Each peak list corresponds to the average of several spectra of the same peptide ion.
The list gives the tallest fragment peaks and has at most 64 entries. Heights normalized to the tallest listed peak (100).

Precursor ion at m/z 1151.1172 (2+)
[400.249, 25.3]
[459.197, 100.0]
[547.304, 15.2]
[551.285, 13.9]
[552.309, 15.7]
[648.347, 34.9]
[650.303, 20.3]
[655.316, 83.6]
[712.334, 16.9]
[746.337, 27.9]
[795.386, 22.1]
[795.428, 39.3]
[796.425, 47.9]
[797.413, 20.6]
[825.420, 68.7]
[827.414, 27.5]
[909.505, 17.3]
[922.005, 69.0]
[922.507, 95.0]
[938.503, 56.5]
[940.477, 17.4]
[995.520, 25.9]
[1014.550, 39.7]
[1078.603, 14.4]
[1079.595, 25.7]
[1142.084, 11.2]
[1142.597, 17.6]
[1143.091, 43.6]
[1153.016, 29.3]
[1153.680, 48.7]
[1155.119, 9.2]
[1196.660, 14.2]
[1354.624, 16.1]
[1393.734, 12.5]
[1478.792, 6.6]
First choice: IC(cam)GQPVGIIGNNGILFTESALK, 99%
Modified residues: carbamidomethylation on C2 | Molecular formula: C102H169N27O31S | Matched intensity: 61%
Interpreted peaks: 547.304 = y5, 648.347 = y6, 1078.603 = y10, 922.005 = y18^2, 1014.550 = y20^2, 459.197 = b4, 655.316 = b6, 712.334 = b7, 825.420 = b8, 938.503 = b9, 995.520 = b10, 400.249 = y4-18, 1142.597 = prec-17^2, 922.507 = y18^2 iso1, 1143.091 = prec-17^2 iso1

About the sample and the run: Sampled organism(s): Zea mays. MS/MS fragmentation: CID.